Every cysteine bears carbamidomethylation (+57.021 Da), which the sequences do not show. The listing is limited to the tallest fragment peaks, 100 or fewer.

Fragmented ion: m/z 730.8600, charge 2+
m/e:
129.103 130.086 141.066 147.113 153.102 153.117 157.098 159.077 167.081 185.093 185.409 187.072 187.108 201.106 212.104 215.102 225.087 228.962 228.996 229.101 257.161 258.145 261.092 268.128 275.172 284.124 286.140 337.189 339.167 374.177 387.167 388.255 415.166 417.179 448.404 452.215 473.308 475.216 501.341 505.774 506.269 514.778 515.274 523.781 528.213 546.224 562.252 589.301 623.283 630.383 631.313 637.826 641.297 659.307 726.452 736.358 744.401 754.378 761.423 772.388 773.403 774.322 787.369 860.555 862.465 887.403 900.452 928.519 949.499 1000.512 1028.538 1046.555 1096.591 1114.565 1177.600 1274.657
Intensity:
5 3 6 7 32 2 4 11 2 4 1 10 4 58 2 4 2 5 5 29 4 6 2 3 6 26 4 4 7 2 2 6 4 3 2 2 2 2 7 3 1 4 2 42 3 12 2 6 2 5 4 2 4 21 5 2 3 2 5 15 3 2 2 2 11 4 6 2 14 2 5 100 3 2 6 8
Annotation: y1-18 = 129.103, y1-17 = 130.086, y1 = 147.113, internal PS-28 = 157.098, a2 = 159.077, internal PS-18 = 167.081, internal PS = 185.093, b2 = 187.072, internal PM-28 = 201.106, internal PM = 229.101, y2-18 = 257.161, y2-17 = 258.145, internal ME = 261.092, internal PST-18 = 268.128, y2 = 275.172, b3 = 284.124, internal PST = 286.140, internal MEL = 374.177, a4 = 387.167, y3 = 388.255, b4 = 415.166, internal MPST = 417.179, y4 = 501.341, y9-18^2 = 514.778, y9-17^2 = 515.274, y9^2 = 523.781, internal PSTME = 546.224, y10^2 = 589.301, y5 = 630.383, y11^2 = 637.826, internal PSTMEL = 659.307, y6-17 = 744.401, y6 = 761.423, y7 = 862.465, y8 = 949.499, y9-18 = 1028.538, y9 = 1046.555, y10 = 1177.600, y11 = 1274.657
Candidates:
1. GEPMPSTMELIQK (very high, 99%)
Molecular formula: C62H105N15O21S2; Theoretical neutral mass: 1459.7051 Da; Error: +0.2 ppm; Matched intensity: 75%; Bond coverage: 11 of 12; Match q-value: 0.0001; Precursor neutral mass: 1459.705 Da; Residues whose order the peaks leave open: G1-E2

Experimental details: Sample details: organism: Metallosphaera javensis; material: whole cells; treatment: none (host monoculture). Digest: trypsin. Fragmentation: HCD; instrument: Orbitrap Exploris 480.